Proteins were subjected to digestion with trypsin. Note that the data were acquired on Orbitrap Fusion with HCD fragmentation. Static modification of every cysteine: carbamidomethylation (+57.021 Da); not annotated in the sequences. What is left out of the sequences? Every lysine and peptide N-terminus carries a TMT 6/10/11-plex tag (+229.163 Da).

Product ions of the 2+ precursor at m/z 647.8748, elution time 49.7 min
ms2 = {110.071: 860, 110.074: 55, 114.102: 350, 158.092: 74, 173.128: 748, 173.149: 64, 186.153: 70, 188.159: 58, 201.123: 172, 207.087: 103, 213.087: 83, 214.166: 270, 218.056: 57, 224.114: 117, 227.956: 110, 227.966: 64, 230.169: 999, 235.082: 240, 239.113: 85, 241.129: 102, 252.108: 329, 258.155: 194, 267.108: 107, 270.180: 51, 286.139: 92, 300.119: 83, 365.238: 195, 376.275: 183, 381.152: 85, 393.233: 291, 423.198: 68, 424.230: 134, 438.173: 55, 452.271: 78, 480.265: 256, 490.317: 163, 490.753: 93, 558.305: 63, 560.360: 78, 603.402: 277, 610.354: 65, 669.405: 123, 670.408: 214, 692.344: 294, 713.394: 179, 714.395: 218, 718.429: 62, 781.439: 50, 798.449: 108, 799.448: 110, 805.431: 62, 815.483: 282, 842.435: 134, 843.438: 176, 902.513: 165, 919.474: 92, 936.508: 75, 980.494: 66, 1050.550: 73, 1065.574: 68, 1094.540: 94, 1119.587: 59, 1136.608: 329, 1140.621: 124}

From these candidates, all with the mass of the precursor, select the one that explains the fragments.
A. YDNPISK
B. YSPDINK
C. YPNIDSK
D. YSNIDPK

Option B.

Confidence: confident, 99%
Fragment ions:
376.275: y1
490.317: y2
603.402: y3
718.429: y4
815.483: y5
902.513: y6
393.233: b1
480.265: b2
692.344: b4
805.431: b5
919.474: b6
798.449: y5-NH3
365.238: a1
452.271: a2
300.119: internal-SPD
230.169: cleaved tag
799.448: y5-NH3 isotope